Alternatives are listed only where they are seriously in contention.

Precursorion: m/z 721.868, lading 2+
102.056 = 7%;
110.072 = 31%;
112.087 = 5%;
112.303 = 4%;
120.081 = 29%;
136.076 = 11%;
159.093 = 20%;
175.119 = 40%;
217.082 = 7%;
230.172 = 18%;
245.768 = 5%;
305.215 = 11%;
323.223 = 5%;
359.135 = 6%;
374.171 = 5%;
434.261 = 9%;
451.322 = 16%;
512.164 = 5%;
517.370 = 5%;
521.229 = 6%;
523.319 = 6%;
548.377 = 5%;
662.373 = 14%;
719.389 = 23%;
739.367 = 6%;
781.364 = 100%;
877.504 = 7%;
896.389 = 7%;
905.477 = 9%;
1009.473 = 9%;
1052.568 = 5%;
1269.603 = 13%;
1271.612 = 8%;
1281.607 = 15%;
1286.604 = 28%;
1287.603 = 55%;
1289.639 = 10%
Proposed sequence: [+304.2071]-EIDGWFSER (0.99)
Formula: C59[13C]7H96N14[15N]2O20; Calculated monoisotopic mass: 1441.7162 Da; Matched intensity: 54%; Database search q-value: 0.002; Protein: Zinc fingers and homeoboxes protein 3 (Zhx3, Q8C0Q2); Stretches of unproven order: F6-E8
Interpreted peaks:
102.056	immonium E
112.087	immonium R-NH3
120.081	immonium F
159.093	immonium W
175.119	y1
217.082	int SE
305.215	intact tag
359.135	int DGW
374.171	y3-NH3
434.261	b1
521.229	y4-NH3
662.373	b3
719.389	b4
781.364	y6
896.389	y7
905.477	b5
1009.473	y8

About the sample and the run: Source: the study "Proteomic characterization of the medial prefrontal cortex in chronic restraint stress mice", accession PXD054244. The sample comes from Mus musculus. Experimental condition: material: medial prefrontal cortex. Proteins were subjected to digestion with trypsin. The experiment used Orbitrap Fusion Lumos as its mass spectrometer.